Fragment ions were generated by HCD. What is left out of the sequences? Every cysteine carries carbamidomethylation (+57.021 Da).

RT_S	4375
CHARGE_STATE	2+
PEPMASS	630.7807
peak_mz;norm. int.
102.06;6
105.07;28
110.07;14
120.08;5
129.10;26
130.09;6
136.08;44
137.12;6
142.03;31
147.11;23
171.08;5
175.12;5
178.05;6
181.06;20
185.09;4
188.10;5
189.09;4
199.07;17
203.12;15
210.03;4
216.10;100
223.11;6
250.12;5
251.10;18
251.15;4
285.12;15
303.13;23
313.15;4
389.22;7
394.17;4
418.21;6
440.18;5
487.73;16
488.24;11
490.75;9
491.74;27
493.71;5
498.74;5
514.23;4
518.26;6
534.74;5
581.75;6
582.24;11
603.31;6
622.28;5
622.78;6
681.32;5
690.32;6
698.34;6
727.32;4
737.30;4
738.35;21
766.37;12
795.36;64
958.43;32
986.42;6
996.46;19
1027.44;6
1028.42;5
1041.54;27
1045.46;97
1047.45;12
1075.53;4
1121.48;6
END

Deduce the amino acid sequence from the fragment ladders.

A precursor at m/z 630.7807 with charge 2+ means a neutral mass of 1259.547 Da.

y series, read from the C-terminus, beginning at water plus a proton (19.018):
y1 147.11: +128.09 = K
y3 389.22: +242.11 = tentatively E + L/I, or N + Q, order unknown
y4 518.26: +129.04 = E
y5 681.32: +163.06 = Y
y6 738.35: +57.03 = G
y7 795.36: +57.01 = G
y8 958.43: +163.07 = Y
y9 1045.46: +87.03 = S
Remaining mass between the last y ion and MH+: 215.09 = tentatively N + T, or Q + S, order unknown

The b ions, taken from the N-terminus, build up from a proton (1.007):
b2 216.10: +215.09 = tentatively N + T, or Q + S, order unknown
b3 303.13: +87.03 = S

Result: [215.09]SYGGYE[242.11]K, incomplete where a mass is shown.

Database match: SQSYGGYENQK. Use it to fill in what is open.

SQ weighs 215.091, for the gap of 215.09.
NQ weighs 242.102, for the gap of 242.11.
Total: 1259.542 Da calculated, 1259.547 Da from the precursor.

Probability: 99%
Labelled peaks: 147.11 = y1 | 389.22 = y3 | 518.26 = y4 | 681.32 = y5 | 738.35 = y6 | 795.36 = y7 | 958.43 = y8 | 1045.46 = y9 | 216.10 = b2 | 303.13 = b3 | 129.10 = y1-H2O | 130.09 = y1-NH3 | 1027.44 = y9-H2O | 1028.42 = y9-NH3 | 514.23 = y9-H2O²⁺ | 199.07 = b2-NH3 | 285.12 = b3-H2O | 188.10 = a2 | 223.11 = int SY-CO | 251.10 = int SY | 102.06 = immonium E | 136.08 = immonium Y